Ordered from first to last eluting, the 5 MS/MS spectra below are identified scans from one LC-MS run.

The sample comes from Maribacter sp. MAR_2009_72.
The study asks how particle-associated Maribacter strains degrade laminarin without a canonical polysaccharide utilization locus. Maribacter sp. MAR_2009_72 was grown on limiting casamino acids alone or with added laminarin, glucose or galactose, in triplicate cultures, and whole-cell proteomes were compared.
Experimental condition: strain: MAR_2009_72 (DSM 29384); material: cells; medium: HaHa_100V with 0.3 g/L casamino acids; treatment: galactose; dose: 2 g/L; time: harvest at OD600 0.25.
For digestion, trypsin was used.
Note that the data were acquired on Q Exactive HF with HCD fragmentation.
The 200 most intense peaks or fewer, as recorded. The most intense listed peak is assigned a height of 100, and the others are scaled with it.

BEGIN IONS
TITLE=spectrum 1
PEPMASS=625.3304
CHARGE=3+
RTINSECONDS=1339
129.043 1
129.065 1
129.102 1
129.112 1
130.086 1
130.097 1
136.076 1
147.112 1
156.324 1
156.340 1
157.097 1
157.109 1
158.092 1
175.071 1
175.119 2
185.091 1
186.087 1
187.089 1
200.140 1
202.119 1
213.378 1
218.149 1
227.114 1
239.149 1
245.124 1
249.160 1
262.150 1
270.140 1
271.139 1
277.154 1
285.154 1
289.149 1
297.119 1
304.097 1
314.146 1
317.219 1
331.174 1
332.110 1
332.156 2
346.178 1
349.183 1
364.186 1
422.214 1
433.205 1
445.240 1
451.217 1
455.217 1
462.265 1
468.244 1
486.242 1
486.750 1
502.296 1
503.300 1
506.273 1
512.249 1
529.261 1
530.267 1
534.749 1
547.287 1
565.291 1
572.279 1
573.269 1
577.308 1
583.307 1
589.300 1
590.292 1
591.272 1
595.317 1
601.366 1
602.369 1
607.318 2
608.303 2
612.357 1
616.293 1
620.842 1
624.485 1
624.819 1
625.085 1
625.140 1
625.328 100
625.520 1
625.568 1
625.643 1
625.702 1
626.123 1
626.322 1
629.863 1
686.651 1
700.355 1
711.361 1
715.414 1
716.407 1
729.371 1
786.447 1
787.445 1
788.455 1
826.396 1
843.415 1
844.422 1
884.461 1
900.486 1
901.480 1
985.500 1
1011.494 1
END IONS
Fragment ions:
  129.102 y1-H2O
  130.086 y1-NH3
  147.112 y1
  157.097 a2
  185.091 b2
  200.140 y2-H2O
  218.149 y2
  317.219 y3
  422.214 b8++
  486.242 b9++
  502.296 y5
  503.300 y5 isotope
  529.261 b5
  530.267 b5 isotope
  534.749 b10-NH3++
  595.317 y17+++
  601.366 y6
  602.369 y6 isotope
  616.293 b6
  711.361 b7-H2O
  715.414 y7
  729.371 b7
  786.447 y8
  787.445 y8 isotope
  788.455 y8 2nd isotope
  826.396 b8-NH3
  843.415 b8
  844.422 b8 isotope
  900.486 y9
Suggested sequence: SPSKESINQNANVGQVAK with an M+3 precursor (probable, 90%)
Modifications: none
Elemental formula: C77H131N25O29

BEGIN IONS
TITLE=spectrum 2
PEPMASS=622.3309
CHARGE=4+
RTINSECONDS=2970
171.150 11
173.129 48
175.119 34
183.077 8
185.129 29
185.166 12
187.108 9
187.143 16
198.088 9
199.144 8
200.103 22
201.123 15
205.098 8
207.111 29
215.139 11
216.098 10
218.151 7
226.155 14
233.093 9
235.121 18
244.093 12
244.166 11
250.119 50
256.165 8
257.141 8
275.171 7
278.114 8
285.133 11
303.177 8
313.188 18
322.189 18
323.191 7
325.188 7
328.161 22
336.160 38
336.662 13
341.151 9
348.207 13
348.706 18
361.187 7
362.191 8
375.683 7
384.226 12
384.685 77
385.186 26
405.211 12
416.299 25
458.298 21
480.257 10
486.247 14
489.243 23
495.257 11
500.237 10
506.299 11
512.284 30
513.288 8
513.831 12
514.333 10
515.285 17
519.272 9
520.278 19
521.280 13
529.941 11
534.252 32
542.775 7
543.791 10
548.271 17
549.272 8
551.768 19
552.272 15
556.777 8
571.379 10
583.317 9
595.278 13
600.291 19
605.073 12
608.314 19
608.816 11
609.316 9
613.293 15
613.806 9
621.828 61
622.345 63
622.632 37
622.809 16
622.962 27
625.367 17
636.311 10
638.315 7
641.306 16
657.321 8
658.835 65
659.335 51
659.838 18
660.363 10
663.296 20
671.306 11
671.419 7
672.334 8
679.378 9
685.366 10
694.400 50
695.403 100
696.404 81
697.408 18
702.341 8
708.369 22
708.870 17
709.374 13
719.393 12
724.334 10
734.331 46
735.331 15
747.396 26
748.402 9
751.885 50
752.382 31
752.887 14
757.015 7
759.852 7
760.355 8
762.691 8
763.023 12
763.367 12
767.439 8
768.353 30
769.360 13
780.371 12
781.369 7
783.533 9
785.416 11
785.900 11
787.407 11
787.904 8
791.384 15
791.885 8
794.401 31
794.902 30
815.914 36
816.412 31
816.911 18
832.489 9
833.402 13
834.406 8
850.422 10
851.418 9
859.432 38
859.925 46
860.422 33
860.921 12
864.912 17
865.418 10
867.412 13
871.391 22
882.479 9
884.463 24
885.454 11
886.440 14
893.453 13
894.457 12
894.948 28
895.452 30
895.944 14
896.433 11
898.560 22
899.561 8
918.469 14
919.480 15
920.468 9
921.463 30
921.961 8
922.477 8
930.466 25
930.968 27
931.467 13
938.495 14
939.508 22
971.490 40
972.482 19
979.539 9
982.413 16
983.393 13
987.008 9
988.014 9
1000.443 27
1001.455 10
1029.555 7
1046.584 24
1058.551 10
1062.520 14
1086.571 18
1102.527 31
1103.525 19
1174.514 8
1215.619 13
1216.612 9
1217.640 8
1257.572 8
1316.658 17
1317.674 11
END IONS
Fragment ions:
  175.119 y1
  185.129 b2
  198.088 int. ASG-H2O
  216.098 int. ASG
  256.165 b3
  313.188 int. IAQ
  328.161 int. AQQ
  384.226 b4
  416.299 y3
  486.247 y8++
  495.257 b5-NH3
  512.284 b5
  513.288 b5 isotope
  551.768 y9++
  552.272 y9++ isotope
  608.314 y10++
  608.816 y10++ isotope
  609.316 y10++ 2nd isotope
  621.828 prec++++
  625.367 b6
  658.835 y11++
  659.335 y11++ isotope
  659.838 y11++ 2nd isotope
  660.363 y5
  679.378 b7-NH3
  708.369 y12++
  708.870 y12++ isotope
  709.374 y12++ 2nd isotope
  747.396 y6
  748.402 y6 isotope
  751.885 y13++
  752.382 y13++ isotope
  752.887 y13++ 2nd isotope
  767.439 b8
  787.407 y14++
  787.904 y14++ isotope
  815.914 y15++
  816.412 y15++ isotope
  816.911 y15++ 2nd isotope
  850.422 y16-H2O++
  859.432 y16++
  884.463 y7
  886.440 y17-NH3++
  894.948 y17++
  895.452 y17++ isotope
  921.463 y18-H2O++
  921.961 y18-H2O++ isotope
  930.466 y18++
  930.968 y18++ isotope
  931.467 y18++ 2nd isotope
  971.490 y8
  987.008 y19++
  1102.527 y9
  1103.525 y9 isotope
  1215.619 y10
  1216.612 y10 isotope
  1316.658 y11
Suggested sequence: AIAQQLAASGASVTLMSHSEDKLR with an M+2 precursor (confident, 99%)
Modifications: none
Elemental formula: C104H178N32O36S

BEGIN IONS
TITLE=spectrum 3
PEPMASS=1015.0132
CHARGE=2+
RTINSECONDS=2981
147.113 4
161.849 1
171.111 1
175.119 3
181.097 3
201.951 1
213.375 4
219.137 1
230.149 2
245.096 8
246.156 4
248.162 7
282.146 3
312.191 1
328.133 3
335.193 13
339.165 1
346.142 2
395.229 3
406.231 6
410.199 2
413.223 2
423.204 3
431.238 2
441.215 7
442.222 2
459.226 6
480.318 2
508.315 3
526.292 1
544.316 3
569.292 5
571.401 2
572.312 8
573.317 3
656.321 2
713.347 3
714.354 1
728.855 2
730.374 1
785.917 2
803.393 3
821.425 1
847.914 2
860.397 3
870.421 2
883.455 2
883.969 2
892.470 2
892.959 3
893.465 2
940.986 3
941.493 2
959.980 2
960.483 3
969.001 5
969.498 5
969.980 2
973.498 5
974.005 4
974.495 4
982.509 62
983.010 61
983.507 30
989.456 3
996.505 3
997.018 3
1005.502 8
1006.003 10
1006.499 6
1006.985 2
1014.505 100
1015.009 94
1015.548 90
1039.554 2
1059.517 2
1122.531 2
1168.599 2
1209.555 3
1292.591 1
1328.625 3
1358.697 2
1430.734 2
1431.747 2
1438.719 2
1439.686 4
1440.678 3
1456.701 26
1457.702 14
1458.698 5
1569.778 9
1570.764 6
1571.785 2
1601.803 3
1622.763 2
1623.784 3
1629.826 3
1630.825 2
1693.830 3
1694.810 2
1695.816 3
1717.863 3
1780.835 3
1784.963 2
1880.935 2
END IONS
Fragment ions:
  147.113 y1
  181.097 b2-CH4SO
  230.149 y2-H2O
  245.096 b2
  248.162 y2
  282.146 b3-CH4SO
  312.191 int. PTI
  328.133 b3-H2O
  335.193 y3
  346.142 b3
  395.229 b4-CH4SO
  406.231 y4
  441.215 b4-H2O
  442.222 b4-H2O isotope
  459.226 b4
  508.315 b5-CH4SO
  544.316 a5
  569.292 y5
  572.312 b5
  573.317 b5 isotope
  656.321 y6
  713.347 y7
  714.354 y7 isotope
  728.855 y13++
  730.374 b13++
  803.393 b14-NH3++
  860.397 y8
  883.455 y16-H2O++
  892.470 y16++
  940.986 y17++
  941.493 y17++ isotope
  982.509 prec-CH4SO++
  983.010 prec-CH4SO++ isotope
  983.507 prec-CH4SO++ 2nd isotope
  989.456 y9
  1005.502 prec-H2O++
  1006.003 prec-H2O++ isotope
  1006.499 prec-H2O++ 2nd isotope
  1014.505 prec++
  1015.009 prec++ isotope
  1039.554 b9
  1168.599 b10
  1438.719 y13-H2O
  1439.686 y13-NH3
  1440.678 y13-NH3 isotope
  1456.701 y13
  1457.702 y13 isotope
  1458.698 y13 2nd isotope
  1569.778 y14
  1622.763 b14
  1629.826 b15-CH4SO
  1630.825 b15-CH4SO isotope
  1693.830 b15
  1780.835 b16
Suggested sequence: M[Oxidation]PTIIPVRDEFGSYASTK with an M+1 precursor (confident, 99%)
Modifications: oxidation on M1
Elemental formula: C90H142N22O29S

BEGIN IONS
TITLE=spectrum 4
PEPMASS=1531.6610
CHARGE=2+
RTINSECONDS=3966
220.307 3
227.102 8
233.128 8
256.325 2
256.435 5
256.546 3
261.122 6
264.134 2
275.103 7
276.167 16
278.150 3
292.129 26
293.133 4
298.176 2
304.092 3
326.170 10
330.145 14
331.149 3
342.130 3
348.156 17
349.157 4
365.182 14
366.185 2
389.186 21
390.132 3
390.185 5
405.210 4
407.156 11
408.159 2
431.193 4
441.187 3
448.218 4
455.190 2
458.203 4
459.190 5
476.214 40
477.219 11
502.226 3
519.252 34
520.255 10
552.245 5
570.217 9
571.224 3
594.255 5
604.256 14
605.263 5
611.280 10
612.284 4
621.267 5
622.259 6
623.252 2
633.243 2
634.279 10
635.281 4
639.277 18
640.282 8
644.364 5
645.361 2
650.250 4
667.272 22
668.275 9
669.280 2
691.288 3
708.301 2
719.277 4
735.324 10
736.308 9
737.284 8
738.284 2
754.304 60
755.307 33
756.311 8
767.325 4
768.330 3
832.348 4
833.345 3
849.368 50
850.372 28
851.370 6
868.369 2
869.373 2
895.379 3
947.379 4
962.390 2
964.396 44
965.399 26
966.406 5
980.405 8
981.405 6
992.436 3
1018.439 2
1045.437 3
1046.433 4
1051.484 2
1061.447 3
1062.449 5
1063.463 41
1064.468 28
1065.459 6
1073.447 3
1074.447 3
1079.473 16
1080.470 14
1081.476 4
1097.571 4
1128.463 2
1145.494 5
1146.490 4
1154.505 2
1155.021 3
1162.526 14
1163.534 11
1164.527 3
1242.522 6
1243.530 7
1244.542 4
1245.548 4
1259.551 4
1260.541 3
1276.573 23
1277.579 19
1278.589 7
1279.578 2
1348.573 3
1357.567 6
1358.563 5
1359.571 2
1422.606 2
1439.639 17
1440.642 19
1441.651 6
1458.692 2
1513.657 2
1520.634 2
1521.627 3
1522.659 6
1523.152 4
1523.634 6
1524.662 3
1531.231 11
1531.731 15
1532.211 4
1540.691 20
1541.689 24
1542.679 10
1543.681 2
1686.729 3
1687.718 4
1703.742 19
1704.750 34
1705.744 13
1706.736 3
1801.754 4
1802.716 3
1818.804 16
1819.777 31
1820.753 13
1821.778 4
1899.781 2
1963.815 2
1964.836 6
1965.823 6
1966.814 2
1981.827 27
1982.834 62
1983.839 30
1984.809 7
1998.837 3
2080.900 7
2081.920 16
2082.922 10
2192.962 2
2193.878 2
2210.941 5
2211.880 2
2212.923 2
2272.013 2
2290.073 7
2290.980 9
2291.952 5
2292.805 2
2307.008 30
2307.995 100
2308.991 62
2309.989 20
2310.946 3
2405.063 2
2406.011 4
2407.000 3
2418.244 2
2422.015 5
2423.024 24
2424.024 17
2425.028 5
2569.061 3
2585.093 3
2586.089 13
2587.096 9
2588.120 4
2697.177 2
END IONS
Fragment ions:
  227.102 int. PE
  233.128 int. PY-CO
  261.122 int. PY
  264.134 int. YQ-CO
  276.167 y2
  292.129 int. YQ
  293.133 int. YQ isotope
  326.170 int. PEV
  330.145 b3-H2O
  331.149 b3-H2O isotope
  342.130 int. DPE
  348.156 b3
  349.157 b3 isotope
  405.210 y3
  407.156 int. QYD
  408.159 int. QYD isotope
  448.218 a4
  455.190 int. YQY
  458.203 b4-H2O
  459.190 b4-NH3
  476.214 b4
  477.219 b4 isotope
  502.226 y4-NH3
  519.252 y4
  520.255 y4 isotope
  552.245 int. PYQY
  570.217 int. YQYD
  571.224 int. YQYD isotope
  611.280 a5
  612.284 a5 isotope
  621.267 b5-H2O
  622.259 b5-NH3
  634.279 y5
  635.281 y5 isotope
  639.277 b5
  640.282 b5 isotope
  667.272 int. PYQYD
  668.275 int. PYQYD isotope
  669.280 int. PYQYD 2nd isotope
  735.324 y6
  737.284 b6-NH3
  738.284 b6-NH3 isotope
  754.304 b6
  755.307 b6 isotope
  756.311 b6 2nd isotope
  767.325 int. PEVYDY
  768.330 int. PEVYDY isotope
  832.348 y7-NH3
  833.345 y7-NH3 isotope
  849.368 y7
  850.372 y7 isotope
  851.370 y7 2nd isotope
  947.379 y8-NH3
  962.390 b8-H2O
  964.396 y8
  965.399 y8 isotope
  966.406 y8 2nd isotope
  980.405 b8
  981.405 b8 isotope
  1046.433 y9-NH3
  1061.447 b9-H2O
  1062.449 b9-NH3
  1063.463 y9
  1064.468 y9 isotope
  1079.473 b9
  1080.470 b9 isotope
  1081.476 b9 2nd isotope
  1145.494 y10-NH3
  1146.490 y10-NH3 isotope
  1162.526 y10
  1163.534 y10 isotope
  1242.522 b10
  1243.530 b10 isotope
  1244.542 b10 2nd isotope
  1245.548 b10 3rd isotope
  1259.551 y11-NH3
  1276.573 y11
  1277.579 y11 isotope
  1278.589 y11 2nd isotope
  1348.573 y22-NH3++
  1357.567 b11
  1358.563 b11 isotope
  1359.571 b11 2nd isotope
  1422.606 y12-NH3
  1439.639 y12
  1440.642 y12 isotope
  1441.651 y12 2nd isotope
  1520.634 b12
  1521.627 prec-H2O++
  1522.659 y13-H2O
  1540.691 y13
  1541.689 y13 isotope
  1686.729 y14-NH3
  1687.718 y14-NH3 isotope
  1703.742 y14
  1704.750 y14 isotope
  1705.744 y14 2nd isotope
  1706.736 y14 3rd isotope
  1801.754 y15-NH3
  1963.815 y16-H2O
  1964.836 y16-NH3
  1981.827 y16
  1982.834 y16 isotope
  1983.839 y16 2nd isotope
  2080.900 y17
  2081.920 y17 isotope
  2082.922 y17 2nd isotope
  2307.008 y19
  2307.995 b19-H2O
  2308.991 b19-H2O isotope
  2309.989 b19-H2O 2nd isotope
  2422.015 y20
  2423.024 y20 isotope
  2424.024 y20 2nd isotope
  2425.028 y20 3rd isotope
  2585.093 y21
  2586.089 y21 isotope
  2587.096 y21 2nd isotope
  2588.120 y21 3rd isotope
Suggested sequence: SPYQYDPEVYDYTYNVVDNTDNETR with an M+2 precursor (confident, 98%)
Modifications: none
Elemental formula: C134H186N32O51

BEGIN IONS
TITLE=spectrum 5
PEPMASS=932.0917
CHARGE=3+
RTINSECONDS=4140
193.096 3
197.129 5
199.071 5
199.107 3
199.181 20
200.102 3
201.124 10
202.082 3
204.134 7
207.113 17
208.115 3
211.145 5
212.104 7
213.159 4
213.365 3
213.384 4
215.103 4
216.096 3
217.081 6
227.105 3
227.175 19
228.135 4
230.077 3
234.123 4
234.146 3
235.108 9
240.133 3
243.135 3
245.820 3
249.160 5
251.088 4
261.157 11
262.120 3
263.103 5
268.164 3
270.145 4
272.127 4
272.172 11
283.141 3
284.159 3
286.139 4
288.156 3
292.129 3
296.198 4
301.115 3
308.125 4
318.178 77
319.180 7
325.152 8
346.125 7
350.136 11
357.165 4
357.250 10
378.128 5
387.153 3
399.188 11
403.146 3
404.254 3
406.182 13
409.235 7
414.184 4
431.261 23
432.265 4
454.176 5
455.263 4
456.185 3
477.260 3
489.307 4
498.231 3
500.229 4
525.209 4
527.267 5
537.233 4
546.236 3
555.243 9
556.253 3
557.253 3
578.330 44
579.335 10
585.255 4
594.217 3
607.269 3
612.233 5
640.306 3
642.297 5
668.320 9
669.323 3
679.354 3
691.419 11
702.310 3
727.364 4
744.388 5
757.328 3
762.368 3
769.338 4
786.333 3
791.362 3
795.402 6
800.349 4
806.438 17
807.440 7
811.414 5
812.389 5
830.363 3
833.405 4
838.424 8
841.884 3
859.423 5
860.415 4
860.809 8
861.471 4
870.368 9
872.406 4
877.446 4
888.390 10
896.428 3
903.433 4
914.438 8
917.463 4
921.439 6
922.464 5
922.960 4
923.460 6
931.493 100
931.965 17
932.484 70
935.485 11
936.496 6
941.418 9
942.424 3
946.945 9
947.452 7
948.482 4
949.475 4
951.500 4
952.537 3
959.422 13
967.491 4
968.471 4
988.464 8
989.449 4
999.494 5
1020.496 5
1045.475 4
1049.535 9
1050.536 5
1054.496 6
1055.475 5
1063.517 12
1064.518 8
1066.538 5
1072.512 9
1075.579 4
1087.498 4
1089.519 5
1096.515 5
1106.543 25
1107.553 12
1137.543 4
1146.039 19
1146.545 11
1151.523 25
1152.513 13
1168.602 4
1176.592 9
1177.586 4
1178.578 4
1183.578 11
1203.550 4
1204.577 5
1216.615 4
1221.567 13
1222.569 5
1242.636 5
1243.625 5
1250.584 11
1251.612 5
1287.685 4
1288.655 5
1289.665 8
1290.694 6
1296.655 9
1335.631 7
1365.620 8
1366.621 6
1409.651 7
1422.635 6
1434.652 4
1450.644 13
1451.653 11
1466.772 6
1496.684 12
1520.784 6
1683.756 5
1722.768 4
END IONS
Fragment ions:
  199.071 int. SE-H2O
  201.124 b2
  202.082 int. DN-CO
  204.134 y2
  212.104 int. GPG
  215.103 int. DV
  217.081 int. SE
  228.135 int. IGG
  230.077 int. DN
  261.157 y3
  270.145 b3-H2O
  272.127 int. GDV
  286.139 int. IGD
  288.156 b3
  301.115 int. GNE
  318.178 y4
  319.180 y4 isotope
  346.125 int. SEE
  387.153 int. GDVD
  399.188 b4-H2O
  403.146 int. SEEG
  431.261 y5
  432.265 y5 isotope
  527.267 int. PGMAIG
  546.236 b5
  578.330 y6
  579.335 y6 isotope
  585.255 b6-H2O
  668.320 y13++
  691.419 y7
  757.328 b8
  806.438 y8
  807.440 y8 isotope
  870.368 b9-H2O
  888.390 b9
  917.463 y9-H2O
  935.485 y9
  936.496 y9 isotope
  941.418 b10-H2O
  942.424 b10-H2O isotope
  959.422 b10
  1049.535 y10
  1050.536 y10 isotope
  1054.496 b11-H2O
  1072.512 b11
  1087.498 y22-NH3++
  1089.519 y11-NH3
  1106.543 y11
  1107.553 y11 isotope
  1203.550 y12-H2O
  1221.567 y12
  1222.569 y12 isotope
  1335.631 y13
  1450.644 y14
  1451.653 y14 isotope
Suggested sequence: SLSEEGPGMAIGDVDNDGNEDIFIGGGK with an M+1 precursor (confident, 99%)
Modifications: none
Elemental formula: C116H181N31O47S